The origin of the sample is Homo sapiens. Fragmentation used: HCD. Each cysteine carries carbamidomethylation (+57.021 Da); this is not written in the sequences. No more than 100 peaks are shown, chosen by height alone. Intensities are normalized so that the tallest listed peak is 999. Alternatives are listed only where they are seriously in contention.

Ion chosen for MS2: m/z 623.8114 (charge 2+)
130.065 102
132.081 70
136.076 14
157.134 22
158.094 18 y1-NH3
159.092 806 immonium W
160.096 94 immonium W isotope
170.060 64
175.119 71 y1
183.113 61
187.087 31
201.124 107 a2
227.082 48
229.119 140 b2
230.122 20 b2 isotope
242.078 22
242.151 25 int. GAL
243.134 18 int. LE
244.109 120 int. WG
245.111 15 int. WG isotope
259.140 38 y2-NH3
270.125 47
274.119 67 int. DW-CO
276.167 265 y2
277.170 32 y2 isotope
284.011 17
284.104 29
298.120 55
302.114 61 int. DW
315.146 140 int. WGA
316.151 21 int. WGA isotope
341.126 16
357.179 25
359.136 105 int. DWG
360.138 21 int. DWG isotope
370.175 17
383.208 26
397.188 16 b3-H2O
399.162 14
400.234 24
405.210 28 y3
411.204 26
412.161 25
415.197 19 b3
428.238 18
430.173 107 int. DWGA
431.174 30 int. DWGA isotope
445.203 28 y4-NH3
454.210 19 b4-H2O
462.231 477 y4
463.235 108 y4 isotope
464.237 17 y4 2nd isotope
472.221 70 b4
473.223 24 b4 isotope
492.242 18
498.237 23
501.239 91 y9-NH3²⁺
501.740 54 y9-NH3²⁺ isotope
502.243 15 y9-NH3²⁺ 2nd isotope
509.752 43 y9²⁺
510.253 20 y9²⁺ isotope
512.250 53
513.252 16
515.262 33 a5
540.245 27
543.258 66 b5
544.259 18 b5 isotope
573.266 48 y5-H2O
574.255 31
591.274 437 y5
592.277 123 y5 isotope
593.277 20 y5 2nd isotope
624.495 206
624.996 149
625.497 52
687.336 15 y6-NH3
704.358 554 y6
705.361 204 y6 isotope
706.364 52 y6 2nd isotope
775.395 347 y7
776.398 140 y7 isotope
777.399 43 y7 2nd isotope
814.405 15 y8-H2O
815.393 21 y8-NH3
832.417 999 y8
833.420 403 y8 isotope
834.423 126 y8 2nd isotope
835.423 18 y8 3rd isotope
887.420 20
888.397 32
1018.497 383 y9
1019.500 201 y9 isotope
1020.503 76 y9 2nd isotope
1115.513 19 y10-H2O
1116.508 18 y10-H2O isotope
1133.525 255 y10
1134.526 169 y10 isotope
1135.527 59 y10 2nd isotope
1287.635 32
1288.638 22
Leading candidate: IDWGALEGETR [99%]
Calculated mass: 1245.5990 Da
Precursor error: +7.4 ppm
Intensity explained: 85%
Source protein: Plastin-2 (LCP1, P13796)
Residues: 385-395
Species: Homo sapiens
Measured neutral mass: 1245.608 Da